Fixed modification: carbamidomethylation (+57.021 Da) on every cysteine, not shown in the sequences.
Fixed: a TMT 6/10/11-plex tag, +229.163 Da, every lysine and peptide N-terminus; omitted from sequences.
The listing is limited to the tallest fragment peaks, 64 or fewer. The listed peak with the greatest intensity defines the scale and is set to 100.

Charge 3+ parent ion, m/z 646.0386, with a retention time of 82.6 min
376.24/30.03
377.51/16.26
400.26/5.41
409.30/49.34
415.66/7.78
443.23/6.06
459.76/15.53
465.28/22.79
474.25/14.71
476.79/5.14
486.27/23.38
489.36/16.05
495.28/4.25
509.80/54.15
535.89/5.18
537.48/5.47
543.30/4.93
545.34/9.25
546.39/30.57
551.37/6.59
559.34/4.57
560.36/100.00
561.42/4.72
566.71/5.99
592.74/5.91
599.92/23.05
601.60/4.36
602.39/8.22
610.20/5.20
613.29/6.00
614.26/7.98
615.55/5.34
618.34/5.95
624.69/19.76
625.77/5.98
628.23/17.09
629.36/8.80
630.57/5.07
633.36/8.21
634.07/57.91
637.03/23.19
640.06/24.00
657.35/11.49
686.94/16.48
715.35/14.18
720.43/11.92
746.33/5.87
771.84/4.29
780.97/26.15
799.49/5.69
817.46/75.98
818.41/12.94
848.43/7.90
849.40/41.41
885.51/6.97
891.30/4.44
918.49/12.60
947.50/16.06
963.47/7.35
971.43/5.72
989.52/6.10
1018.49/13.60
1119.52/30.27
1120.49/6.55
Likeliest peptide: TDLSTTVATPSSGLK (99%)
PTMs: only the fixed ones
Monoisotopic mass: 1935.0930 Da
Bonds covered: 10 of 14
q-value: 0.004
Protein match: Histone-lysine N-methyltransferase 2A (KMT2A, Q03164)
Protein's organism: Homo sapiens
Neutral mass: 1935.094 Da
Stretches of unproven order: T1-L3, S4-T6
Assignments: 376.24: y1 | 409.30: y6++ | 459.76: y7++ | 465.28: b7-H2O++ | 474.25: b7++ | 486.27: y8-H2O++ | 489.36: y2 | 495.28: y8++ | 509.80: b8++ | 546.39: y3 | 559.34: b3 | 560.36: b9++ | 599.92: b10-H2O++ | 618.34: a4 | 628.23: b4-H2O | 629.36: b4-H2O M+1 | 633.36: y4 | 637.03: y11-H2O++ | 640.06: parent-H2O+++ | 686.94: b12-H2O++ | 715.35: b13-H2O++ | 720.43: y5 | 771.84: b14-H2O++ | 780.97: b14++ | 799.49: y6-H2O | 817.46: y6 | 818.41: y6 M+1 | 848.43: b6 | 918.49: y7 | 947.50: b7 | 989.52: y8 | 1018.49: b8 | 1119.52: b9 | 1120.49: b9 M+1

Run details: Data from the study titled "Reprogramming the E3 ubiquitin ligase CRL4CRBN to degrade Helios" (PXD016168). Species: Homo sapiens. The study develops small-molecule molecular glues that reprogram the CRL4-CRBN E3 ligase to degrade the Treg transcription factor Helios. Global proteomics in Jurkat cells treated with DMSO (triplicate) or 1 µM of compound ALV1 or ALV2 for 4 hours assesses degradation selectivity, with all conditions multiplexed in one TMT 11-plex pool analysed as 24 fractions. Conditions of this sample: run type: fraction series; strain: Jurkat; material: cells; health: T-cell acute lymphoblastic leukemia cell line; time: 4 hours; tmt channels: vehicle (DMSO) x3, ALV1 1 µM, ALV2 1 µM; fraction: 5. Enzyme: trypsin. Precursors were fragmented using CID; instrument: Orbitrap Fusion Lumos. Fragments were measured at unit resolution, so match them within 0.5 m/z.